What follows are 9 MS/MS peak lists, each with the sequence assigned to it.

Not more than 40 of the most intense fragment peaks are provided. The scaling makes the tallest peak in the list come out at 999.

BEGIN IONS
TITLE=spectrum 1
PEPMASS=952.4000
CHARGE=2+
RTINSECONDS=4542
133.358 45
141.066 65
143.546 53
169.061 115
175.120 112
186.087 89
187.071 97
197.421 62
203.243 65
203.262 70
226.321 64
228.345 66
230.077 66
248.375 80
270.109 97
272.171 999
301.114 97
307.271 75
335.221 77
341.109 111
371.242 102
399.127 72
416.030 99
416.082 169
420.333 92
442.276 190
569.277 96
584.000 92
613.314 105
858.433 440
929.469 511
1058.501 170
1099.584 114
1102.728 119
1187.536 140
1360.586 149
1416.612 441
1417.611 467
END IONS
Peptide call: ANDGEGGDEEAGTEEAVPR via the M+1 peak - probable, 90%
Calculated mass: 1901.7875 Da; Backbone bonds with an ion: 11 of 18; Species: Homo sapiens; Residues the ladder does not order: A1-N2, G4-E5, G6-D8, G12-E15
Fragment assignments:
y2	272.171
y9	929.469
y14 13C	1417.611
y14	1416.612
y8	858.433
y4	442.276
y10	1058.501
y11	1187.536
b2-NH3	169.061
y1	175.120
b4-NH3	341.109
y3	371.242
b3	301.114
int(GE)	187.071
b2	186.087
int(ND)	230.077

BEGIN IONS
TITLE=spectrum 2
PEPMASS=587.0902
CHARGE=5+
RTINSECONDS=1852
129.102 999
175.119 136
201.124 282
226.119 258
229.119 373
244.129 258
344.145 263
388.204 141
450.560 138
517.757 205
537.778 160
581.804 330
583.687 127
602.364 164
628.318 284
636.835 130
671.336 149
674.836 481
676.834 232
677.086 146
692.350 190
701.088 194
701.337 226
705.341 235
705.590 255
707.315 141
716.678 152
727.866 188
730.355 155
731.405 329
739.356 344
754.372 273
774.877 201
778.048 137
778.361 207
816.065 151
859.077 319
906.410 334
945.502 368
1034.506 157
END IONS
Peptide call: LDKENAIDRAEQAEADKKQAEDRC[Carbamidomethyl]K - confident, 99%
Calculated mass: 2930.4152 Da; Backbone bonds with an ion: 14 of 24; Species: Homo sapiens; Residues the ladder does not order: L1-D2, D8-E11, A15-D16, Q19-A20, E21-K25
Fragment assignments:
y1-H2O	129.102
y11++	674.836
b2	229.119
y12++	739.356
y7	906.410
y9++	581.804
y22+++	859.077
b11++	628.318
a2	201.124
y19+++	754.372
int(DK)	244.129
y8++	517.757
y13++	774.877
b12++	692.350
b13++	727.866
y8	1034.506
y12-H2O++	730.355
y18+++	716.678
y21+++	816.065
b6	671.336
y5	707.315
y9+++	388.204
y20+++	778.048
p-NH3^5	583.687

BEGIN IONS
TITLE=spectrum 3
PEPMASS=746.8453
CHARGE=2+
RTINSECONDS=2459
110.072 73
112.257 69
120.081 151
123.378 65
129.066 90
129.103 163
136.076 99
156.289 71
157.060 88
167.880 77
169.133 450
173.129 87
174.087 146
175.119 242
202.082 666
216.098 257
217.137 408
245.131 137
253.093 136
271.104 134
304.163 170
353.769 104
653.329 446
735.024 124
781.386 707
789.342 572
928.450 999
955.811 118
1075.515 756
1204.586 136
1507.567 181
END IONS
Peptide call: NSSQFFQSYVER via the M+1 peak - probable, 90%
Calculated mass: 1490.6790 Da; Backbone bonds with an ion: 7 of 11; Species: Homo sapiens; Residues the ladder does not order: N1-S2, S3-Q4, S8-V10
Fragment assignments:
y7	928.450
y8	1075.515
y6	781.386
b2	202.082
y5	653.329
int(SQ)	216.098
y1	175.119
y2	304.163
Imm-F	120.081
a2	174.087
b3-H2O	271.104
Imm-Y	136.076

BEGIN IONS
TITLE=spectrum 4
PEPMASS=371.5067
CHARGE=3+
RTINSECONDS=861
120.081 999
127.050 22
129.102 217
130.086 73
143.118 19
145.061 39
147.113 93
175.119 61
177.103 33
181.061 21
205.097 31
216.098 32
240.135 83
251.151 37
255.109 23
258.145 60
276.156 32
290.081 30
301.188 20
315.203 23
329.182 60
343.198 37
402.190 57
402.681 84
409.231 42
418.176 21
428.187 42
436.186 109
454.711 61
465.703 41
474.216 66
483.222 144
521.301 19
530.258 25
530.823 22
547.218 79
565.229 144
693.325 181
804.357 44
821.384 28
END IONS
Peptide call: FGSQKEC[Carbamidomethyl]EK - confident, 99%
Calculated mass: 1111.4968 Da; Backbone bonds with an ion: 8 of 8; Species: Homo sapiens; Residues the ladder does not order: none
Fragment assignments:
Imm-F	120.081
y1-H2O	129.102
y5	693.325
y8++	483.222
y4	565.229
y3	436.186
y1	147.113
y6-NH3++	402.681
y4-H2O	547.218
y1-NH3	130.086
y8-H2O++	474.216
y7++	454.711
y2-H2O	258.145
y6-H2O++	402.190
y6-NH3	804.357
int(GS)	145.061
a2	177.103
int(SQ)	216.098
y2	276.156
b2	205.097
int(EC[Carbamidomethyl])	290.081
y6	821.384
int(GS-H2O)	127.050
y3-H2O	418.176

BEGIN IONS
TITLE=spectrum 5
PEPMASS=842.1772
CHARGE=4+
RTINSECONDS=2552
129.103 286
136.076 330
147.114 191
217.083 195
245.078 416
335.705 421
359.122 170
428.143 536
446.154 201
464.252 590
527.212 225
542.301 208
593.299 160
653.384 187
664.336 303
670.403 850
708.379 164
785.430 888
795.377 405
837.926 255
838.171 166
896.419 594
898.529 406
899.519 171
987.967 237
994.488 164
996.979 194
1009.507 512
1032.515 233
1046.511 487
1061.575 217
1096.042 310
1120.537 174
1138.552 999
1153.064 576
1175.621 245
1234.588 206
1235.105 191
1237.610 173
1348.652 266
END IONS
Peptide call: TKEEDGREAVEFRQETSVVNYIDQRPAAK - probable, 90%
Calculated mass: 3364.6648 Da; Backbone bonds with an ion: 8 of 28; Species: Homo sapiens; Residues the ladder does not order: T1-S17, Q24-A28
Fragment assignments:
y7	785.430
y6	670.403
b20++	1153.064
b18++	1046.511
y6++	335.705
int(ED)	245.078
Imm-Y	136.076
b19++	1096.042
y1-H2O	129.103
b23++	1348.652
p-NH3++++	837.926
y10	1175.621
b17-H2O++	987.967
y9	1061.575
b21++	1234.588
int(ED-CO)	217.083
b17++	996.979
y1	147.114
y6-NH3	653.384
p-NH3++++ 13C	838.171

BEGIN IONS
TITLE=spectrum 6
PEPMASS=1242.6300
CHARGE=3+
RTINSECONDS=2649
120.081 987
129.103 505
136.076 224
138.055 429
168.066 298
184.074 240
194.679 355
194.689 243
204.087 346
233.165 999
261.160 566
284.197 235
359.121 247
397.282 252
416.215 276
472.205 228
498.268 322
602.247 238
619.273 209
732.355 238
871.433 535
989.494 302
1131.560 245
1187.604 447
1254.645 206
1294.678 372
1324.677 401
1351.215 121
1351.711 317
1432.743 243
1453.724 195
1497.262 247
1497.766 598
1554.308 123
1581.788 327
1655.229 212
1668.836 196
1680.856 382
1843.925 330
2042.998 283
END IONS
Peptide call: FIEDNIEYITIIAFAQYVQEATFEEMEKLVK via the M+1 peak - probable, 90%
Calculated mass: 3723.8634 Da; Backbone bonds with an ion: 13 of 30; Species: Homo sapiens; Residues the ladder does not order: F1-I2, E3-N5, T10-I11, I12-F14, A15-Q16, A21-K31
Fragment assignments:
a2	233.165
Imm-F	120.081
y25++ 13C	1497.766
b2	261.160
y1-H2O	129.103
y20++	1187.604
y11	1324.677
y14	1680.856
y22++	1294.678
y15	1843.925
y13	1581.788
y23++ 13C	1351.711
y17	2042.998
y25++	1497.262
int(EDN)	359.121
y24++	1432.743
b6	732.355
b5-NH3	602.247
int(IEDN)	472.205
Imm-Y	136.076
b5	619.273
y12	1453.724
y23++	1351.215

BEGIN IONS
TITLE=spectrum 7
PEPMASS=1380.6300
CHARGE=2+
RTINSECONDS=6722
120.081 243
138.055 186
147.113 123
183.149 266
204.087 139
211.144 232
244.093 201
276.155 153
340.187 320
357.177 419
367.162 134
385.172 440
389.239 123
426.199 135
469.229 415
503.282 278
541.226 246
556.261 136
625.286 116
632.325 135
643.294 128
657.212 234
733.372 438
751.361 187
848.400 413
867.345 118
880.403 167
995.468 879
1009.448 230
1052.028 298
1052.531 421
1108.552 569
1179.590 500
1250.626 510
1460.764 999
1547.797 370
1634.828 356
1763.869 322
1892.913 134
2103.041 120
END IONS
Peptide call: [Carbamyl]-SSSFSDTLEESSPIAAIFDTENLEK - probable, 90%
Calculated mass: 2759.2661 Da; Backbone bonds with an ion: 16 of 24; Species: Homo sapiens; Residues the ladder does not order: S1-L8, P13-I14
Fragment assignments:
y13	1460.764
y8	995.468
y9	1108.552
y11	1250.626
y10	1179.590
y6	733.372
int(ENL)	357.177
y7	848.400
y14	1547.797
y15	1634.828
y16	1763.869
y4	503.282
int(PI-CO)	183.149
Imm-F	120.081
int(PI)	211.144
int(EN)	244.093
y2	276.155
y5	632.325
y17	1892.913
y3	389.239
y1	147.113

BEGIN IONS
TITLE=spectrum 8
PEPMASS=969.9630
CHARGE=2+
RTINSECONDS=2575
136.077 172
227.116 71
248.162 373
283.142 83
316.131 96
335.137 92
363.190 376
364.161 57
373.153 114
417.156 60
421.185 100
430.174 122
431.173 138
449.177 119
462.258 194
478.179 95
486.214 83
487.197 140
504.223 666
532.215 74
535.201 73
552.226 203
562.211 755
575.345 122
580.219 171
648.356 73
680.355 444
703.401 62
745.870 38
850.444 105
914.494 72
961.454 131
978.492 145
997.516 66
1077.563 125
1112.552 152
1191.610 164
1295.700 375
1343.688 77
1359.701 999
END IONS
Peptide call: GGYGGGMPANVQM[Oxidation]QLVDTK - confident, 99%
Calculated mass: 1937.8975 Da; Backbone bonds with an ion: 12 of 18; Species: Homo sapiens; Residues the ladder does not order: G1-G4, P8-A9, T18-K19
Fragment assignments:
y12	1359.701
b7-H2O	562.211
y12++	680.355
y3	363.190
y12-CH4SO	1295.700
y2	248.162
a7	552.226
y4	462.258
Imm-Y	136.077
b7	580.219
y10	1191.610
y8	978.492
b6-H2O	431.173
p-NH3++	961.454
y9	1077.563
y5	575.345
b6	449.177
y7	850.444
a6	421.185
b4	335.137
int(PAN)	283.142
y12-CH4SO++	648.356
y8-CH4SO	914.494
y6	703.401
y13++	745.870

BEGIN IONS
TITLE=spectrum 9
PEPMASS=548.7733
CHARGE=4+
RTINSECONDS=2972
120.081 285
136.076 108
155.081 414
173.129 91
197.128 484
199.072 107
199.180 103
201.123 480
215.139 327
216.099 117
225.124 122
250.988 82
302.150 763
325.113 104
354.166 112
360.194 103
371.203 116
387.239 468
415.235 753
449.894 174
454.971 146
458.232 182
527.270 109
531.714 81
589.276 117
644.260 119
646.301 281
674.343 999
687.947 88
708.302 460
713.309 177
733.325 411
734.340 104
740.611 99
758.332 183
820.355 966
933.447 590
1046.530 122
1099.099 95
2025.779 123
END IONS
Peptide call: EIESQGSIPGFLISSGMSSHK via the M+1 peak - probable, 90%
Calculated mass: 2190.0627 Da; Backbone bonds with an ion: 9 of 20; Species: Homo sapiens; Residues the ladder does not order: E1-I8, P9-F11, S19-K21
Fragment assignments:
y13++	674.343
y8	820.355
int(PGF)	302.150
int(IPGF)	415.235
y9	933.447
int(SI)	201.123
int(PG)	155.081
y7	733.325
a2	215.139
Imm-F	120.081
y6	646.301
y4	458.232
b7-H2O	713.309
y13+++	449.894
b2-H2O	225.124
y10	1046.530
int(SQ)	216.099
y5	589.276
y3	371.203
b3-H2O	354.166
int(SI-CO)	173.129

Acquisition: The sample material stems from Homo sapiens. Peptides were produced with trypsin as the protease. Fragmentation type: HCD.